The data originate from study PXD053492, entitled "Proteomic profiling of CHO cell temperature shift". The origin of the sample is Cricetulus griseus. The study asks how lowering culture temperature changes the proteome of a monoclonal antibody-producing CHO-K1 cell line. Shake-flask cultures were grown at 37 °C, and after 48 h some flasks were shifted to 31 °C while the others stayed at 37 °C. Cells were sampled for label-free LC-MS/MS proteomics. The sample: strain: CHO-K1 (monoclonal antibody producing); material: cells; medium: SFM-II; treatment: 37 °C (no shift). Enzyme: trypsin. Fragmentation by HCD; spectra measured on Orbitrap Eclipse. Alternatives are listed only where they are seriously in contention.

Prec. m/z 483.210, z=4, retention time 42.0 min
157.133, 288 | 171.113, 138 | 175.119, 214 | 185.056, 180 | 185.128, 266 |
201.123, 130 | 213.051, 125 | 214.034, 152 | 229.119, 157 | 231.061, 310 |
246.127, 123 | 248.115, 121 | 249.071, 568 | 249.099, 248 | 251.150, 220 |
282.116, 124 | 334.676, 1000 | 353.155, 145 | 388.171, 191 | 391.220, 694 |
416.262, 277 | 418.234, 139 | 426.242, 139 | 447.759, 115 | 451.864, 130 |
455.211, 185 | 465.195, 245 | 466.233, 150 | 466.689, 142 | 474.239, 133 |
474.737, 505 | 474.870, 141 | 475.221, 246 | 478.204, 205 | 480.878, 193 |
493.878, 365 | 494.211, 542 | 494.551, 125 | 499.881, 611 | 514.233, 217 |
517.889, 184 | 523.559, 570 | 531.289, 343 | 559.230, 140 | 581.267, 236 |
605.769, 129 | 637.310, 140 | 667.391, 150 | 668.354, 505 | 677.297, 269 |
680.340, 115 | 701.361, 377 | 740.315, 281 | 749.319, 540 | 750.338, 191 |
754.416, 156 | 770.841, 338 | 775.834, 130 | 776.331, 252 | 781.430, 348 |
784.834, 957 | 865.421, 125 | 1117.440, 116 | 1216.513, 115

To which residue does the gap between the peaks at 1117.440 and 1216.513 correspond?
Gap 99.073: valine (V), residue mass 99.068.

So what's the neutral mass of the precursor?
It comes to 1928.811 Da, via (m/z − 1.00728) × 4.

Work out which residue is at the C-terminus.
D (aspartate).

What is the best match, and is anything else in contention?
DDKHGSYENAVHSGALDD
Confidence: confident

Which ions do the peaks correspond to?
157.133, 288 [?] | 171.113, 138 [?] | 175.119, 214 [?] | 185.056, 180 [?] | 185.128, 266 [?] |
201.123, 130 [?] | 213.051, 125 [b2-H2O] | 214.034, 152 [?] | 229.119, 157 [?] | 231.061, 310 [b2] |
246.127, 123 [?] | 248.115, 121 [?] | 249.071, 568 [y2] | 249.099, 248 [?] | 251.150, 220 [?] |
282.116, 124 [int(HGS)] | 334.676, 1000 [?] | 353.155, 145 [int(HSGA)] | 388.171, 191 [?] | 391.220, 694 [?] |
416.262, 277 [?] | 418.234, 139 [?] | 426.242, 139 [?] | 447.759, 115 [?] | 451.864, 130 [b12 3+] |
455.211, 185 [?] | 465.195, 245 [?] | 466.233, 150 [?] | 466.689, 142 [b8 2+] | 474.239, 133 [?] |
474.737, 505 [?] | 474.870, 141 [?] | 475.221, 246 [?] | 478.204, 205 [b4-H2O] | 480.878, 193 [b13 3+] |
493.878, 365 [?] | 494.211, 542 [?] | 494.551, 125 [?] | 499.881, 611 [b14 3+] | 514.233, 217 [?] |
517.889, 184 [?] | 523.559, 570 [b15 3+] | 531.289, 343 [?] | 559.230, 140 [b10 2+] | 581.267, 236 [?] |
605.769, 129 [?] | 637.310, 140 [?] | 667.391, 150 [?] | 668.354, 505 [?] | 677.297, 269 [b12 2+] |
680.340, 115 [?] | 701.361, 377 [?] | 740.315, 281 [b14-H2O 2+] | 749.319, 540 [b14 2+] | 750.338, 191 [?] |
754.416, 156 [?] | 770.841, 338 [?] | 775.834, 130 [b15-H2O 2+] | 776.331, 252 [b15-NH3 2+] | 781.430, 348 [?] |
784.834, 957 [b15 2+] | 865.421, 125 [?] | 1117.440, 116 [b10] | 1216.513, 115 [b11]

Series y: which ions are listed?
y2.

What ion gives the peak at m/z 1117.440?
Peak at m/z 1117.440, assigned b10: the first 10 residues (DDKHGSYENA), charge 1+.